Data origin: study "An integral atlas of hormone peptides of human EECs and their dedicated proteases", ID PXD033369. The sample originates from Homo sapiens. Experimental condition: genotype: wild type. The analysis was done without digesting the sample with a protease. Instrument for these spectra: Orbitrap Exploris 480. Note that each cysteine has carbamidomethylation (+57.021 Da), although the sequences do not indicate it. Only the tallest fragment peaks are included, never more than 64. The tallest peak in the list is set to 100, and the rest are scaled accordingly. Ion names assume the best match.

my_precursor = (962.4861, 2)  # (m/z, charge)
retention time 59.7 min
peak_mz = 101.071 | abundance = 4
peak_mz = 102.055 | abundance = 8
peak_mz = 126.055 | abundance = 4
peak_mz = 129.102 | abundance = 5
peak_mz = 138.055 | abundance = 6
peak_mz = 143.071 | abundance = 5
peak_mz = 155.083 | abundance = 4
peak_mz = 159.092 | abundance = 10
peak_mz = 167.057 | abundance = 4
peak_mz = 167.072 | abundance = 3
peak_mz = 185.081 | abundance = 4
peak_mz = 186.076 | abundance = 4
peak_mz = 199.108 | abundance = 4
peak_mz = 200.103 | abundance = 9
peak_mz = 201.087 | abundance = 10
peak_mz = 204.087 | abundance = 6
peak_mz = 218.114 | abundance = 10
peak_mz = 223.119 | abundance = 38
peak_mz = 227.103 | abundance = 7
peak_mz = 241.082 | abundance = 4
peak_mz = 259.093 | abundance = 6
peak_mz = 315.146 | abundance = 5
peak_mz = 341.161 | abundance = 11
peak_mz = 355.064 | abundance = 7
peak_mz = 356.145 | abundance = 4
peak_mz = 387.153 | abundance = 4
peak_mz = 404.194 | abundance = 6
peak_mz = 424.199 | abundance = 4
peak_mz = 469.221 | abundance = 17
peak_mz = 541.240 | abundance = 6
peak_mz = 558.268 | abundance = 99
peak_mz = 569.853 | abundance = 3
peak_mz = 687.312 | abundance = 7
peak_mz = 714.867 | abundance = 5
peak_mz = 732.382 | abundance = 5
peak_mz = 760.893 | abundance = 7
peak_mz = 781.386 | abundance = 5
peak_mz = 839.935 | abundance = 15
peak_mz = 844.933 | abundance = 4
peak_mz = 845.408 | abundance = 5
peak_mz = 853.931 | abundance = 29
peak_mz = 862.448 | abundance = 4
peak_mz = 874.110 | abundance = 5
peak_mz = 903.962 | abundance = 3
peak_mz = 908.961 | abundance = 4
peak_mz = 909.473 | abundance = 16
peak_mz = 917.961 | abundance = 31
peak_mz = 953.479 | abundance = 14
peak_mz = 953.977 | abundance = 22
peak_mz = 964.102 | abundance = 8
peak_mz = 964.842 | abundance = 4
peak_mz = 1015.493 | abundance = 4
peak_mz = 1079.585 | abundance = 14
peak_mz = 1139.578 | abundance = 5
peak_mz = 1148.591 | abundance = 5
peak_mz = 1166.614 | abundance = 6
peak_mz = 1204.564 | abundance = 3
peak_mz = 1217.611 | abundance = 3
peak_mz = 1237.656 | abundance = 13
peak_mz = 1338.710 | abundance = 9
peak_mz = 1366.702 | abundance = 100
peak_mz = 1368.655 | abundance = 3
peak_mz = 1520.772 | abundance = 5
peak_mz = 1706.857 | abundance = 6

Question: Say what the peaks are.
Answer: y2+ at 218.11, y3+ at 404.19, y5+ at 558.27, y6+ at 687.31, y10+ at 1015.49, y13++ at 714.87, b7+ at 781.39, b8+ at 909.47, b10+ at 1079.59, b11+ at 1166.61, b12+ at 1237.66, b13+ at 1366.70, b14++ at 732.38, b15+ at 1520.77, b15++ at 760.89, b16+ at 1706.86, b16++ at 853.93, b17++ at 917.96, y2-H2O+ at 200.10, y2-NH3+ at 201.09, y5-NH3+ at 541.24, b16-H2O++ at 844.93, b17-H2O++ at 908.96, a13+ at 1338.71, precursor-H2O++ at 953.48, precursor-NH3++ at 953.98, int PG at 155.08, int EP-CO at 199.11, int EP at 227.10, int WQ at 315.15, int PGW at 341.16, int PGWQ at 469.22, imm. Q at 101.07, imm. E at 102.06, imm. W at 159.09

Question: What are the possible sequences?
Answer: [-17.0265]-QGLVDREKGLSAEPGWQA - secure, 99%

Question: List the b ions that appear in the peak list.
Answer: b7, b8, b10, b11, b12, b13, b14, b15, b16 and b17.

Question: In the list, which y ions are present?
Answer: y2, y3, y5, y6, y10 and y13.

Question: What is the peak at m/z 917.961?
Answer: The ion at m/z 917.961 is b17++, corresponding to the first 17 residues (QGLVDREKGLSAEPGWQ), charge 2+.

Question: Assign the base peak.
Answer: The ion at m/z 1366.702 is b13+, corresponding to the first 13 residues (QGLVDREKGLSAE), charge 1+.